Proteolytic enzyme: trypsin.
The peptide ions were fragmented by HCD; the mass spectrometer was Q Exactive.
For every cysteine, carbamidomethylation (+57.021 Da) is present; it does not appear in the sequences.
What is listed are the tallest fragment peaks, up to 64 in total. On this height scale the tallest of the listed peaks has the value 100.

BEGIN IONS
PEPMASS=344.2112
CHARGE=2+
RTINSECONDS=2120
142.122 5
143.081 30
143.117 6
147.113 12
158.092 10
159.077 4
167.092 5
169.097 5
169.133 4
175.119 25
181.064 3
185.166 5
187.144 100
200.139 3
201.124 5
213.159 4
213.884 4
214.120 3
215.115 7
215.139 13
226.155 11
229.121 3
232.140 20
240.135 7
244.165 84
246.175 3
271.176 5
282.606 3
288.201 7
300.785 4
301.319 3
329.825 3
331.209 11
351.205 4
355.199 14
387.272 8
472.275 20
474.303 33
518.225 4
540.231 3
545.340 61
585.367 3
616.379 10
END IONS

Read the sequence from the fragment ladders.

Converting the precursor at m/z 344.2112 (2+) to neutral mass gives 686.408 Da.

From the C-terminus, the y series, with water plus one proton (19.018) as its origin:
y1 175.119: +156.101 = R
y2 288.201: +113.082 = L/I
y3 387.272: +99.071 = V
y4 474.303: +87.031 = S
y5 545.340: +71.037 = A
y6 616.379: +71.039 = A
Last y ion to MH+: 71.04 = A

Here is the b series, read from the N-terminus and starting from a proton (1.007):
b2 143.081: +142.074 = maybe A + A
b3 214.120: +71.039 = A

The spectrum matches AAASVLR, whose calculated mass is 686.408 Da. These steps cannot tell L from I.

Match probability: 99%
Peak labels: 143.081 is b2+, 158.092 is y1-NH3+, 175.119 is y1+, 214.120 is b3+, 271.176 is y2-NH3+, 288.201 is y2+, 387.272 is y3+, 474.303 is y4+, 545.340 is y5+, 616.379 is y6+